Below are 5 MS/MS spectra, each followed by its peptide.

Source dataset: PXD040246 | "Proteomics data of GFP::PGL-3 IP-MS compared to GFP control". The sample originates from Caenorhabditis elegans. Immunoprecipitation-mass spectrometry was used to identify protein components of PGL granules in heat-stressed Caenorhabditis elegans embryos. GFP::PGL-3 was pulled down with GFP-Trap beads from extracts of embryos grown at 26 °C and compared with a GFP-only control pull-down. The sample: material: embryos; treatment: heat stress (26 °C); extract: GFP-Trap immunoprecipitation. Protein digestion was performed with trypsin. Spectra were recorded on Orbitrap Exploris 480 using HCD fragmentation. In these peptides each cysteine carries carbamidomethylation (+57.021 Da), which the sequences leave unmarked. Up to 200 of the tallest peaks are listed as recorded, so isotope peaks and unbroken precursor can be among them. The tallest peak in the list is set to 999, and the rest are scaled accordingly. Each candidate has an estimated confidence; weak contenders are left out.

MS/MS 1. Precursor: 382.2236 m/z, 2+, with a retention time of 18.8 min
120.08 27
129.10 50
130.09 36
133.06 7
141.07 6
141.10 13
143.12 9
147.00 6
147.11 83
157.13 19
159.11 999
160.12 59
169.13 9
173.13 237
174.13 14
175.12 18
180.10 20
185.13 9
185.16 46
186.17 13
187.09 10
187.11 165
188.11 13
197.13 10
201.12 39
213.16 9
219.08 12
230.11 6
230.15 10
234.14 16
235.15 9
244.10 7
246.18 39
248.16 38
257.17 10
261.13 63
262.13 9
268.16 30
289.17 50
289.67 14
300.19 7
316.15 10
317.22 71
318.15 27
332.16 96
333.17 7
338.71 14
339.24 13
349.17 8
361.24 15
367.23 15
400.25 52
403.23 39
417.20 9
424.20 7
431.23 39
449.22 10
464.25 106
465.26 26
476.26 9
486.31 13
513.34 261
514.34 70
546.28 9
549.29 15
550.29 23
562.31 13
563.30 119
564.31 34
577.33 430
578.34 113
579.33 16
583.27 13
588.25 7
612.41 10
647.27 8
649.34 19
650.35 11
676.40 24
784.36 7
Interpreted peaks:
129.10,y1-H2O
130.09,y1-NH3
147.11,y1
159.11,a2
160.12,a2 isotope
185.16,VI-CO internal
186.17,VI-CO internal isotope
187.11,b2
188.11,b2 isotope
213.16,VI internal
219.08,M[+15.9949]A internal
246.18,y2
257.17,y5-CH4SO++
261.13,IM[+15.9949] internal
262.13,IM[+15.9949] internal isotope
289.17,y5++
289.67,y5++ isotope
300.19,b3
317.22,y3
318.15,M[+15.9949]AV internal
332.16,IM[+15.9949]A internal
338.71,y6++
400.25,y4-CH4SO
431.23,VIM[+15.9949]A internal
464.25,y4
465.26,y4 isotope
513.34,y5-CH4SO
514.34,y5-CH4SO isotope
577.33,y5
578.34,y5 isotope
676.40,y6
Hits:
  SVIM[+15.9949]AVK (0.99)
Modifications: oxidation on M4; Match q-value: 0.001; Protein match: Dual specificity mitogen-activated protein kinase kinase mek-1 (mek-1, Q21307); Location: 93-99; Measured neutral mass: 762.433 Da

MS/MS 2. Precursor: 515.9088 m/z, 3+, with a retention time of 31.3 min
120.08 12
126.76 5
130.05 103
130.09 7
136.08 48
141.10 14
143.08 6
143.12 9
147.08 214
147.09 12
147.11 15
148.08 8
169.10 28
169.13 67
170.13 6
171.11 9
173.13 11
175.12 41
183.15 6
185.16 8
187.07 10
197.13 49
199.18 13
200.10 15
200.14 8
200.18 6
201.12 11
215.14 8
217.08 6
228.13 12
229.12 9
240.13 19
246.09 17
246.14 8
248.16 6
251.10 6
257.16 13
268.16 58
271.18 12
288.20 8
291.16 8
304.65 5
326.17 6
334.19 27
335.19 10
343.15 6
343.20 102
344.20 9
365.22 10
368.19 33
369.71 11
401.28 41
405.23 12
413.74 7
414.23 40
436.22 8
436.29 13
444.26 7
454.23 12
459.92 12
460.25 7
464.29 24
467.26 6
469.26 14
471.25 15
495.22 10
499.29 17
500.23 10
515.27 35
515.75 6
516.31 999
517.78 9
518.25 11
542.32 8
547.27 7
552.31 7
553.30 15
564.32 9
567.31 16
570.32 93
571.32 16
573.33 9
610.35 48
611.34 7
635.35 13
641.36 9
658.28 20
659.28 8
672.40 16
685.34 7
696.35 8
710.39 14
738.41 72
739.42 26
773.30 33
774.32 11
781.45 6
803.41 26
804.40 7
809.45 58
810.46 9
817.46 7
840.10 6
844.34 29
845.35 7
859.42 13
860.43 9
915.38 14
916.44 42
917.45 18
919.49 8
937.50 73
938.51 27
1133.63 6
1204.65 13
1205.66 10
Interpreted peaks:
130.09,y1-NH3
136.08,imm. Y
147.11,y1
173.13,a2
201.12,b2
248.16,y2
495.22,y4
500.23,b5-H2O
518.25,b5
658.28,y5
773.30,y6
844.34,y7
845.35,y7 isotope
915.38,y8
Hits:
  LSTSEIAADYCSTK (0.90)
Modifications: only the fixed ones; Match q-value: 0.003; Protein match: Spindle-defective protein 5 (spd-5, P91349); Location: 913-926; Measured neutral mass: 1544.705 Da

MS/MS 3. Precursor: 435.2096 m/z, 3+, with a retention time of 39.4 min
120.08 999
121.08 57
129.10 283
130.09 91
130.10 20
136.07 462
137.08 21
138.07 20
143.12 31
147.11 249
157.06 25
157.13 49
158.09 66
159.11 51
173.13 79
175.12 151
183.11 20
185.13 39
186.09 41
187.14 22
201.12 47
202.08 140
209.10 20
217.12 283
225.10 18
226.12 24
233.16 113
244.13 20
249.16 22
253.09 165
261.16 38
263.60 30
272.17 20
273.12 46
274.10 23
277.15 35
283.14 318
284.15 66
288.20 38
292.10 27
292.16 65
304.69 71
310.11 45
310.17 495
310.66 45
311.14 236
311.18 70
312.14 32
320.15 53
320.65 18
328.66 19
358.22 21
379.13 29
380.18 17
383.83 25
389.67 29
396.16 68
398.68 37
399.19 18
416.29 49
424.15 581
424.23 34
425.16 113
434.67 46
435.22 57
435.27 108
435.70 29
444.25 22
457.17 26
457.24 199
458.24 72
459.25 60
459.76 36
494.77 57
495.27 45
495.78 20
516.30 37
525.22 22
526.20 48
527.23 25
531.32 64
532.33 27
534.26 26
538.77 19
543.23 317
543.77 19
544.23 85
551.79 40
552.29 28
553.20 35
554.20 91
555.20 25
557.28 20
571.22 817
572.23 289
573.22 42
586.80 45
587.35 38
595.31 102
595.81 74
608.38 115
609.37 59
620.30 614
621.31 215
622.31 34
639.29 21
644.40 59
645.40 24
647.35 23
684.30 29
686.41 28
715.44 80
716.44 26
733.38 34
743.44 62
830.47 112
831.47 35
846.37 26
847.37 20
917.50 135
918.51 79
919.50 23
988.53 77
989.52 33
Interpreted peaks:
120.08,imm. F
121.08,imm. F isotope
129.10,y1-H2O
130.09,y1-NH3
130.10,y1-H2O isotope
136.07,imm. Y
137.08,imm. Y isotope
147.11,y1
225.10,a2
233.16,FI-CO internal
249.16,IY-CO internal
253.09,b2
261.16,FI internal
277.15,IY internal
283.14,YF-CO internal
284.15,YF-CO internal isotope
292.10,b3-H2O
292.16,y2-H2O
310.11,b3
310.17,y2
310.66,y4++
311.14,YF internal
311.18,y2 isotope
312.14,YF internal isotope
396.16,a4
424.15,b4
425.16,b4 isotope
457.24,y3
458.24,y3 isotope
543.23,a5
544.23,a5 isotope
554.20,b5-NH3
555.20,b5-NH3 isotope
571.22,b5
572.23,b5 isotope
573.22,b5 2nd isotope
620.30,y4
621.31,y4 isotope
622.31,y4 2nd isotope
684.30,b6
733.38,y5
Hits:
  HDGNFIYFYK (0.99)
Modifications: none; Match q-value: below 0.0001; Protein match: mRNA-decapping enzyme 1 (dcap-1, Q9N363); Location: 94-103; Measured neutral mass: 1302.607 Da

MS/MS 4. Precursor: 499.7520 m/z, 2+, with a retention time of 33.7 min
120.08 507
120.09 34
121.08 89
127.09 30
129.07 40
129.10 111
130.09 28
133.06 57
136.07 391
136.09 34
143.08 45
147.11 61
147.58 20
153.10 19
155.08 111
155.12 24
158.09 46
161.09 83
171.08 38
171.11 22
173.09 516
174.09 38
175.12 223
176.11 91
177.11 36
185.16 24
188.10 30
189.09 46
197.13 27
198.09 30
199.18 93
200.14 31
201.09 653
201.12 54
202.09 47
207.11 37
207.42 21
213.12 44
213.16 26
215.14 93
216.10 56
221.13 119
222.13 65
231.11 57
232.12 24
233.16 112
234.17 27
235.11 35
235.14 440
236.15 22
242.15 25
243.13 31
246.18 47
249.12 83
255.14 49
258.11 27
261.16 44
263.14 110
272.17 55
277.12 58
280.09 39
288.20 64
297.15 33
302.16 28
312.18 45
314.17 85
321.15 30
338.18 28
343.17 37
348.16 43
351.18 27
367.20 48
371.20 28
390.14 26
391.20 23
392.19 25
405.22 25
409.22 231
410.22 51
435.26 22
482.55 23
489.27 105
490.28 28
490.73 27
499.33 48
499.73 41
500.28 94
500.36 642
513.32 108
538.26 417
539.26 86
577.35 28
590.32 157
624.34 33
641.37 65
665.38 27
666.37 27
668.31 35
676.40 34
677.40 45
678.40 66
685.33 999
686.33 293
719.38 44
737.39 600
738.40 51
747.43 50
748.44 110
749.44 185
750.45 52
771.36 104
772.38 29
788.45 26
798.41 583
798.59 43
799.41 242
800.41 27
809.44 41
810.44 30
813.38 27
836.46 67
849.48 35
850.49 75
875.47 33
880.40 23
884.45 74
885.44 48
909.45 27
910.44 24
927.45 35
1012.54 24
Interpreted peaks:
120.08,imm. F
121.08,imm. F isotope
136.07,imm. Y
158.09,y1-NH3
173.09,a2
174.09,a2 isotope
175.12,y1
201.09,b2
202.09,b2 isotope
215.14,EI-CO internal
233.16,IF-CO internal
234.17,IF-CO internal isotope
243.13,EI internal
249.12,FE-CO internal
261.16,IF internal
277.12,FE internal
314.17,b3
321.15,y2-NH3
338.18,y2
343.17,y5++
348.16,FEA internal
391.20,y6-NH3++
392.19,y3-NH3
409.22,y3
410.22,y3 isotope
538.26,y4
539.26,y4 isotope
685.33,y5
686.33,y5 isotope
798.41,y6
799.41,y6 isotope
800.41,y6 2nd isotope
909.45,y7-H2O
927.45,y7
Hits:
  AEIFEAYR (0.99)
Modifications: none; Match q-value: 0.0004; Measured neutral mass: 997.489 Da

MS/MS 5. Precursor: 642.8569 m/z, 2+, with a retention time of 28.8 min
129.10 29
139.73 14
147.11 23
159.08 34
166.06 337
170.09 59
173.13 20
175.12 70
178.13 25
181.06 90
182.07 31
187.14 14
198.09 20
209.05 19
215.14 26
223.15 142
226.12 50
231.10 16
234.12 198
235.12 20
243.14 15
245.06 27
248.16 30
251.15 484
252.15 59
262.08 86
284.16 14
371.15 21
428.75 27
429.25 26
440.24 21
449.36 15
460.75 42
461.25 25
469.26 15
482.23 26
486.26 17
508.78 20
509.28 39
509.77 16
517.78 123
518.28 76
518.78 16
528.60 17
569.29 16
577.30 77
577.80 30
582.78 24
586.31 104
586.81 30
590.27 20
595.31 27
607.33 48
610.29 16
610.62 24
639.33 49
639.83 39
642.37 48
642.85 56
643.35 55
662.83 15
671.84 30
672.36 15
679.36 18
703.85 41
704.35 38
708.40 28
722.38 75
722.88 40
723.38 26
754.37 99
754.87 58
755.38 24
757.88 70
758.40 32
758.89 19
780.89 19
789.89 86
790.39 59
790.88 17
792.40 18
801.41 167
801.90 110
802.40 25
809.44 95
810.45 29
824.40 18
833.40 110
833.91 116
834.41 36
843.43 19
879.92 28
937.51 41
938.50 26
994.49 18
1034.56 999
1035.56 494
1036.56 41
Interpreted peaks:
175.12,y1
187.14,TI-CO internal
215.14,TI internal
223.15,a2
226.12,PQ internal
251.15,b2
252.15,b2 isotope
460.75,y8-NH3++
461.25,y8-NH3++ isotope
469.26,y8++
482.23,y4
508.78,y9-H2O++
509.28,y9-NH3++
517.78,y9++
518.28,y9++ isotope
518.78,y9++ 2nd isotope
577.30,b5
586.31,y10++
586.81,y10++ isotope
595.31,y5
642.85,precursor++
643.35,precursor++ isotope
708.40,y6
809.44,y7
810.45,y7 isotope
937.51,y8
938.50,y8 isotope
1034.56,y9
1035.56,y9 isotope
1036.56,y9 2nd isotope
Hits:
  IHPQTIISGYR (0.99)
Modifications: none; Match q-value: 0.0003; Protein match: T-complex protein 1 subunit beta (cct-2, P47207); Location: 118-128; Measured neutral mass: 1283.699 Da